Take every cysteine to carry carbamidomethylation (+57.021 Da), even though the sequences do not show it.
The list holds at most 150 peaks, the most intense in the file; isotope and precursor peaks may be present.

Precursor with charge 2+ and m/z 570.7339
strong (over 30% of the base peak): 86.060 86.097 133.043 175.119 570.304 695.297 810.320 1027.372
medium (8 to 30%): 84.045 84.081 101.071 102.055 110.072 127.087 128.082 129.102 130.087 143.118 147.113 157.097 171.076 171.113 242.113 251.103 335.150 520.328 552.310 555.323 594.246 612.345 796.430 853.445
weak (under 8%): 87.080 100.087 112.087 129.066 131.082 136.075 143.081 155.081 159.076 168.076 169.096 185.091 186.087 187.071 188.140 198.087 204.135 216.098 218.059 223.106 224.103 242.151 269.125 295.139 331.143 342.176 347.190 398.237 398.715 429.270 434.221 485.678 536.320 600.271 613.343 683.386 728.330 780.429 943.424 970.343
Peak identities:
m/z 86.097: L/I immonium
m/z 112.087: R-NH3 immonium
m/z 133.043: C(cam) immonium
m/z 143.118: a2
m/z 171.113: b2
m/z 175.119: y1
m/z 331.143: b3
m/z 335.150: y2
m/z 434.221: y3
m/z 485.678: y7²⁺
m/z 594.246: y4
m/z 695.297: y5
m/z 810.320: y6
m/z 970.343: y7
m/z 1027.372: y8
First choice: IGCN[+0.9840]TCVCR
Certainty: confident
PTMs: deamidation on N4
Calculated monoisotopic mass: 1139.4522 Da
Share of listed intensity explained: 39%
Species: Mus musculus
Order taken from the database: none

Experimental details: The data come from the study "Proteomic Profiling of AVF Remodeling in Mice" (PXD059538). The sample was taken from Mus musculus. Experimental condition: material: inferior vena cava tissue; time: postoperative day 7. Proteins were cut into peptides with trypsin. Instrument = Q Exactive HF.